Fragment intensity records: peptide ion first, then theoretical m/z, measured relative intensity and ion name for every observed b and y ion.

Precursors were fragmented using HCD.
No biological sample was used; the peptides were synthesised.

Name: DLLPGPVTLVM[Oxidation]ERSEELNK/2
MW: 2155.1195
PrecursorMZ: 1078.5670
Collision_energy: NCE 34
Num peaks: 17
147.113 11 y1
229.118 68 b2
261.156 23 y2
342.202 11 b3
374.240 9 y3
503.282 6 y4
827.429 12 b15++
830.932 13 y14++
859.443 9 y15++
875.458 8 y7
907.969 100 y16++
964.512 11 y17++
1004.501 5 y8
1151.536 8 y9
1250.604 10 y10
1363.689 6 y11
1464.736 6 y12

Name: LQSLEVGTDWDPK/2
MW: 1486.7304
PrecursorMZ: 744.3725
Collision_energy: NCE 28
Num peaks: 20
147.113 4 y1
242.150 100 b2
244.166 88 y2
329.182 34 b3
359.193 9 y3
442.266 4 b4
459.222 1 y8++
545.272 18 y4
571.309 9 b5
660.299 7 y5
670.377 5 b6
687.830 4 y12++
761.346 9 y6
818.368 62 y7
917.436 41 y8
943.473 2 b9
1046.479 33 y9
1159.563 15 y10
1244.579 5 b11
1246.595 75 y11

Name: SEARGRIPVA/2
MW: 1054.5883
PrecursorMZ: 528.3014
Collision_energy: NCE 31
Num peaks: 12
217.082 8 b2
286.176 12 y3
329.175 18 b6++
384.746 6 y7++
385.717 5 b7++
399.260 2 y4
420.264 100 y8++
444.220 3 b4
483.778 8 b9++
612.383 9 y6
657.343 9 b6
770.427 6 b7